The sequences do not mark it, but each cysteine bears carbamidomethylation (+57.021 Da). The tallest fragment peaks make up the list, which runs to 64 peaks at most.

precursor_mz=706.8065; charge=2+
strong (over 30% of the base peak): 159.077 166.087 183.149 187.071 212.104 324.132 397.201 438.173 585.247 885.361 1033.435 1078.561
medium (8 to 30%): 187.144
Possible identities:
1. DAHNFWNFNTF	confident
Molecular formula: C67H81N17O18
Monoisotopic mass: 1411.5945 Da
Mass error: +2.8 ppm
Neutral mass: 1411.598 Da
Termini: one end was not made by the enzyme
Order not shown by the fragments: D1-A2, W6-N7, F8-T10
Marked peaks: {"y1": 166.09, "b2": 187.07, "b3": 324.13, "b4": 438.17, "b5": 585.25, "b7": 885.36, "a2": 159.08}

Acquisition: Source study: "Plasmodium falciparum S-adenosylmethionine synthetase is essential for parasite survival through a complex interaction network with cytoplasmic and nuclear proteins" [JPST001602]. Recorded for this sample: organism: Plasmodium falciparum; strain: NF54; extract: streptavidin pull-down of biotinylated proteins; method: nanoLC-MS/MS Orbitrap Exploris 480 DDA positive mode. The peptides result from digestion with trypsin. Acquired with HCD fragmentation.